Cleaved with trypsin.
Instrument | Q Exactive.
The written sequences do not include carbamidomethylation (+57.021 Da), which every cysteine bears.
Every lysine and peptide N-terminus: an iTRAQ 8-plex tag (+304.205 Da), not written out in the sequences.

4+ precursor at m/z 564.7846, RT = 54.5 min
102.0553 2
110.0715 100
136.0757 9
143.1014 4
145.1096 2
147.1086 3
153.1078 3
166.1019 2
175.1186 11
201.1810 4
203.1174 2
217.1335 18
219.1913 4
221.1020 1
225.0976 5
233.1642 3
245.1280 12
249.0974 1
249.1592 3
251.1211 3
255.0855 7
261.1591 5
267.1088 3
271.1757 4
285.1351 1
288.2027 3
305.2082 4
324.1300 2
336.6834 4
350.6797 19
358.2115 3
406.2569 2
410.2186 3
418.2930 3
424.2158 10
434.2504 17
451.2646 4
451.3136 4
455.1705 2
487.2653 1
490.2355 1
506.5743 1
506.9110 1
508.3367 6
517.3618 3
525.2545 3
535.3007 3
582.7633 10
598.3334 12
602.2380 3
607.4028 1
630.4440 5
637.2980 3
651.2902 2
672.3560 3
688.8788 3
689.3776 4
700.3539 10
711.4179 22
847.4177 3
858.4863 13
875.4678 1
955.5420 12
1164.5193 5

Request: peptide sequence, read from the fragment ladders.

The neutral mass of the precursor (m/z 564.7846, 4+) is 2255.109 Da.

y ladder (C-terminus first), start = water + proton (19.018):
y1 175.1186: +156.1008 = R
y2 288.2027: +113.0841 = L/I
y3 451.2646: +163.0619 = Y
y4 598.3334: +147.0688 = F
y5 711.4179: +113.0845 = L/I
y6 858.4863: +147.0684 = F
y7 955.5420: +97.0557 = P
Subtract the last y ion from the whole peptide (MH+): 1300.57 = residues not identified by this step

Series: b; read from: N-terminus; start: a proton (1.007):
b1 434.2504: +433.2431 = E with the terminal +304.21
b3 700.3539: +266.1035 = tentatively E + H, order unknown
b4 847.4177: +147.0638 = F
b 1164.5193: +317.1016 = tentatively M + W, order unknown

b 1164.5193 plus y 955.5420 differs from the neutral mass plus two protons by 137.06 = H

These steps get as far as E[266.1035 Da]F[317.1016 Da]HPFLFYLR, leaving the gaps open. Leu and Ile weigh the same, so both are written L.

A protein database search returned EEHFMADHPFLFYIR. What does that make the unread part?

266.1035 = EH (calculated 266.102)
317.1016 = MAD (calculated 317.105)
Whole peptide: calculated 2255.114 Da, measured 2255.109.

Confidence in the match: 0.99
Peak labels: {"imm H": 110.0715, "y5": 711.4179, "b3++": 350.6797, "int. PF-CO": 217.1335, "b1": 434.2504, "y6": 858.4863, "y4": 598.3334, "y7": 955.5420, "int. PF": 245.1280, "y1": 175.1186, "b7++": 582.7633, "b3": 700.3539, "b4++": 424.2158, "imm Y": 136.0757, "int. FL": 261.1591, "b7": 1164.5193, "y3": 451.2646, "y2-NH3": 271.1757, "int. EH": 267.1088, "a2": 535.3007, "a3": 672.3560, "int. FL-CO": 233.1642, "b6++": 525.2545, "b4": 847.4177, "y2": 288.2027, "int. PFL": 358.2115, "b8++": 651.2902, "int. MADH": 455.1705, "imm E": 102.0553, "int. ADH": 324.1300, "a1": 406.2569, "int. HF": 285.1351, "int. EH-H2O": 249.0974}